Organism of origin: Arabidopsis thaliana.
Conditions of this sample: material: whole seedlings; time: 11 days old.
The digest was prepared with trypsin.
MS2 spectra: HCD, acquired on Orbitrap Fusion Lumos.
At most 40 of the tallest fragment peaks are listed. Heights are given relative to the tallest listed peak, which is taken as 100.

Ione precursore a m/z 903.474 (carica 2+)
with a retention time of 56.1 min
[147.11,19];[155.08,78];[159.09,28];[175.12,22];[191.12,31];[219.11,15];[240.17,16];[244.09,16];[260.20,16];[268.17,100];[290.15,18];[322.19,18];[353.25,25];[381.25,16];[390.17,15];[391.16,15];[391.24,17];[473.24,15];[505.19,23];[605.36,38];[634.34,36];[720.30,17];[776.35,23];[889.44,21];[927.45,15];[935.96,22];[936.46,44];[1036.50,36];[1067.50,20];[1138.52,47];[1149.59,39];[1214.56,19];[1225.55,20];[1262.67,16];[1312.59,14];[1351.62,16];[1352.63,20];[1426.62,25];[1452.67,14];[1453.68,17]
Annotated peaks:
y1+ +R: 175.12
y2+ +D: 290.15
y7+: 776.35
y8+ +L: 889.44
y9+ +F: 1036.50
y10+ +L: 1149.59
y11+ +I: 1262.67
Suggested sequence: STIGGQILFLSGQVDDR (probable)
Modified residues: none
Monoisotopic mass: 1804.9319 Da
Share of listed intensity explained: 17%
Neutral mass: 1804.933 Da
Likely also present: AFNEFLDPLAHTHFTTEGEVEFR [z=3] - b2+ 219.11, y2+ 322.19, y9+ 1067.50, y10+ 1214.56, y11+ 1351.62, y12+ 1452.67